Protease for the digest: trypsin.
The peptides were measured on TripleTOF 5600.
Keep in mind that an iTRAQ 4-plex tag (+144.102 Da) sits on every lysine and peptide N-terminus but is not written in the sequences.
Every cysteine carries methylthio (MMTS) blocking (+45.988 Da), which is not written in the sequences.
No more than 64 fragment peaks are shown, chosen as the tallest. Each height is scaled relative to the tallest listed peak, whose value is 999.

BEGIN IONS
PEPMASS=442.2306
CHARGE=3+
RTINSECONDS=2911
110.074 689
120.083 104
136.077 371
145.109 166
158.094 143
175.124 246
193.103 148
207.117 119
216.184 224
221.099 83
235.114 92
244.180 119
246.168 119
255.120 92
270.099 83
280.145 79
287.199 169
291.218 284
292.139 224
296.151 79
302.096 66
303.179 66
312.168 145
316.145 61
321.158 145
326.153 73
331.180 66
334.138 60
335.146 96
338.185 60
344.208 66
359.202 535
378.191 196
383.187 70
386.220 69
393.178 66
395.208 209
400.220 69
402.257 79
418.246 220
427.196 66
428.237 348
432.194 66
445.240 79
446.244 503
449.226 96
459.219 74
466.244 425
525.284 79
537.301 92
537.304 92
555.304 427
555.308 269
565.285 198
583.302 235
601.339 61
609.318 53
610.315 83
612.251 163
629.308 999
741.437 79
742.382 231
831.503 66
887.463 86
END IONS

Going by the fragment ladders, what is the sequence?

The 3+ precursor at m/z 442.2306 corresponds to a neutral mass of 1323.670 Da.

y series, read from the C-terminus, beginning at water plus a proton (19.018):
y1 175.124: +156.106 = R
y2 338.185: +163.061 = Y
y3 395.208: +57.023 = G
y4 466.244: +71.036 = A
y5 629.308: +163.064 = Y
y6 742.382: +113.074 = L/I
MH+ minus the last y ion: 582.30 = a gap of unknown composition

b ions read from the N-terminal end; the starting point is a proton (1.007):
b1 244.180: +243.173 = V with the terminal +144.10
b2 359.202: +115.022 = D
b3 446.244: +87.042 = S
b4 583.302: +137.058 = H

Result: VDSHIYAGYR, 1323.669 Da (calculated). The mass differences alone cannot distinguish L from I.

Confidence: confident
Peaks accounted for:
175.124 → y1
338.185 → y2
395.208 → y3
466.244 → y4
629.308 → y5
742.382 → y6
244.180 → b1
359.202 → b2
446.244 → b3
583.302 → b4
158.094 → y1-NH3
321.158 → y2-NH3
449.226 → y4-NH3
428.237 → b3-H2O
565.285 → b4-H2O
216.184 → a1
418.246 → a3
555.304 → a4
110.074 → imm. H
136.077 → imm. Y
145.109 → intact tag